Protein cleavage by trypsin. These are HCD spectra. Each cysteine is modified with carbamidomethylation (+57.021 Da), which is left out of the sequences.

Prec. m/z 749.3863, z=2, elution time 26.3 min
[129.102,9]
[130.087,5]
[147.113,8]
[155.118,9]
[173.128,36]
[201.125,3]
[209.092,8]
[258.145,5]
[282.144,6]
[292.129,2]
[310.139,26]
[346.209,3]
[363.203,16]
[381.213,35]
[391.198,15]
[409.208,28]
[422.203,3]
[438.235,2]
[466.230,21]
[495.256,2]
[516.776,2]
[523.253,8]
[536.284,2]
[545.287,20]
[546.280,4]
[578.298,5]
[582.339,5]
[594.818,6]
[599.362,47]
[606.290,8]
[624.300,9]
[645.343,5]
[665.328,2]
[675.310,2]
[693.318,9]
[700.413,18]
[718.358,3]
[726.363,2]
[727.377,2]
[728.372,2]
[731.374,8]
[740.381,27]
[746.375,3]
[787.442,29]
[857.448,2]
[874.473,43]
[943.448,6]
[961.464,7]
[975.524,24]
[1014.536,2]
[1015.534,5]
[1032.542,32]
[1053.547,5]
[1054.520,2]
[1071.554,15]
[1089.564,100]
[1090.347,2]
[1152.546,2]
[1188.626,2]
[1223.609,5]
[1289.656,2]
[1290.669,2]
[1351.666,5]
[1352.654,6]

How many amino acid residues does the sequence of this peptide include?
It contains 15 residues.

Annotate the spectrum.
| m/z | ion |
|---|---|
| 147.113 | y(1) |
| 346.209 | y(3) |
| 599.362 | y(5) |
| 700.413 | y(6) |
| 787.442 | y(7) |
| 874.473 | y(8) |
| 975.524 | y(9) |
| 1032.542 | y(10) |
| 516.776 | y(10)^2 |
| 1089.564 | y(11) |
| 545.287 | y(11)^2 |
| 1188.626 | y(12) |
| 594.818 | y(12)^2 |
| 645.343 | y(13)^2 |
| 209.092 | b(2) |
| 310.139 | b(3) |
| 409.208 | b(4) |
| 466.230 | b(5) |
| 523.253 | b(6) |
| 624.300 | b(7) |
| 1223.609 | b(13) |
| 1351.666 | b(14) |
| 129.102 | y(1)-H2O |
| 130.087 | y(1)-NH3 |
| 258.145 | y(2)-NH3 |
| 582.339 | y(5)-NH3 |
| 857.448 | y(8)-NH3 |
| 1014.536 | y(10)-H2O |
| 1071.554 | y(11)-H2O |
| 536.284 | y(11)-H2O^2 |
| 292.129 | b(3)-H2O |
| 391.198 | b(4)-H2O |
| 606.290 | b(7)-H2O |
| 693.318 | b(8)-H2O |
| 282.144 | a(3) |
| 381.213 | a(4) |
| 438.235 | a(5) |
| 495.256 | a(6) |
| 740.381 | precursor-H2O^2 |
| 173.128 | internal-TV-CO |
| 201.125 | internal-TV |

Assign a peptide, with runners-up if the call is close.
(pyro)-QPTVGGTSSTPRAQK
Conf.: 0.99
Could also be: none close

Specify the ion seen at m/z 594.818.
The annotation at m/z 594.818 is y(12)^2, which stands for the last 12 residues (VGGTSSTPRAQK), charge 2+.

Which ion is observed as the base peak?
Peak m/z 1089.564 -> y(11): the last 11 residues (GGTSSTPRAQK), charge 1+.

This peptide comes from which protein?
AT-rich interactive domain-containing protein 2 (ARID2, Q68CP9), residues 1717 to 1731.